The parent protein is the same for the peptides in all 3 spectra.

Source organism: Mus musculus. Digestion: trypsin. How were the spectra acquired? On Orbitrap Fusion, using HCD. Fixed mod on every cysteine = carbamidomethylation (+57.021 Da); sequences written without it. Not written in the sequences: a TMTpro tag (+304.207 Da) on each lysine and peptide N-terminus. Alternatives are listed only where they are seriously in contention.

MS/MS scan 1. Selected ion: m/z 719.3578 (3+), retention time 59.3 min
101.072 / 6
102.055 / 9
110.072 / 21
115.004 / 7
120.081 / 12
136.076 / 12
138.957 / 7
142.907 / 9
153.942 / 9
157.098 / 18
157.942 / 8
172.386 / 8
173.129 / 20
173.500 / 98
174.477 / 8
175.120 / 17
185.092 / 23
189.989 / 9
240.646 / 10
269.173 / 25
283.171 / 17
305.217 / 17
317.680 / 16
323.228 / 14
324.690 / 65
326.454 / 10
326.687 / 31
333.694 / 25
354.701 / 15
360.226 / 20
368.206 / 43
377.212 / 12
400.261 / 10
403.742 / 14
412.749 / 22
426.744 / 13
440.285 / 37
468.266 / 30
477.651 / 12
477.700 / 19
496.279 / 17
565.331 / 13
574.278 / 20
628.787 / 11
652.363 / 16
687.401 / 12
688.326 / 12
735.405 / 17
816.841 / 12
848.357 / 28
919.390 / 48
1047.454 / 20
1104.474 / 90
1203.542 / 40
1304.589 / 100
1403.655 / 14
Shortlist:
1. SPYTVTVGQACNPAACR, probability 0.99
Peak annotations:
101.072: imm. Q
136.076: imm. Y
175.120: y1
305.217: intact tag
574.278: y5
652.363: b3
688.326: y6
735.405: b4-H2O
848.357: y7
919.390: y8
1047.454: y9
1104.474: y10
1203.542: y11
1304.589: y12
1403.655: y13

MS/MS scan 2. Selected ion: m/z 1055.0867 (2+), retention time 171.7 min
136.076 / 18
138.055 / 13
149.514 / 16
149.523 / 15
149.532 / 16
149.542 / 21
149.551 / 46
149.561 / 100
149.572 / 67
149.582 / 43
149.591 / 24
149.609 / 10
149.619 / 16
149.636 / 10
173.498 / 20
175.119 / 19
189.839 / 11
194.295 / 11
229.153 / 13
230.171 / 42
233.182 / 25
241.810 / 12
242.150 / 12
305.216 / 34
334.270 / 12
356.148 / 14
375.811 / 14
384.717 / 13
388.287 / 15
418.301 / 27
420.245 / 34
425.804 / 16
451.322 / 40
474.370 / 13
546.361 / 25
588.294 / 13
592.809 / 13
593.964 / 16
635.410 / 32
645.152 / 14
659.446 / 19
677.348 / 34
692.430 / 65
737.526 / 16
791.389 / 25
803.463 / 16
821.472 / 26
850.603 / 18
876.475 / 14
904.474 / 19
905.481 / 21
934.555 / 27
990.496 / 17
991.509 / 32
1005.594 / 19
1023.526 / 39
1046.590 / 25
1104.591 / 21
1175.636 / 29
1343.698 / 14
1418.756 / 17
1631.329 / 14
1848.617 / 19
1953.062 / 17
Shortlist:
1. DAGEGGLSLAIEGPSK, probability 0.99
Peak annotations:
305.216: intact tag
420.245: b1
451.322: y1
635.410: y3
677.348: b4
692.430: y4
791.389: b6
803.463: y5-H2O
821.472: y5
876.475: a7
904.474: b7
905.481: b7 13C
934.555: y6
991.509: b8
1005.594: y7
1046.590: prec-NH3 2+
1104.591: b9
1175.636: b10

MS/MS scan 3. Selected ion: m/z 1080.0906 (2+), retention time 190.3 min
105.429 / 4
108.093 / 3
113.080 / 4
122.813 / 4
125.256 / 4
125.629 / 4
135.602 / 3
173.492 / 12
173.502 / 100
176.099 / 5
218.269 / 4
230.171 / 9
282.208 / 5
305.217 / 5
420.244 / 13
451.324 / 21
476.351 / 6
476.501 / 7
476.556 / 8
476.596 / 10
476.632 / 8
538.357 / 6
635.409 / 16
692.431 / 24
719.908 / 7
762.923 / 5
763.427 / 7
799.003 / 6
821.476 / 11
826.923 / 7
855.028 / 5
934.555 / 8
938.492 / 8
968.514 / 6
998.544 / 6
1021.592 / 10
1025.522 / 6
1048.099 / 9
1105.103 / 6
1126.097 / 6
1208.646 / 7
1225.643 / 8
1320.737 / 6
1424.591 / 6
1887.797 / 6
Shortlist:
1. DAGYGGLSLSIEGPSK, probability 0.99
Peak annotations:
305.217: intact tag
420.244: b1
451.324: y1
538.357: y2
635.409: y3
692.431: y4
821.476: y5
934.555: y6
938.492: b7
1021.592: y7
1025.522: b8
1225.643: b10
1320.737: b11-H2O

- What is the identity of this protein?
  Filamin-A (Flna, Q8BTM8).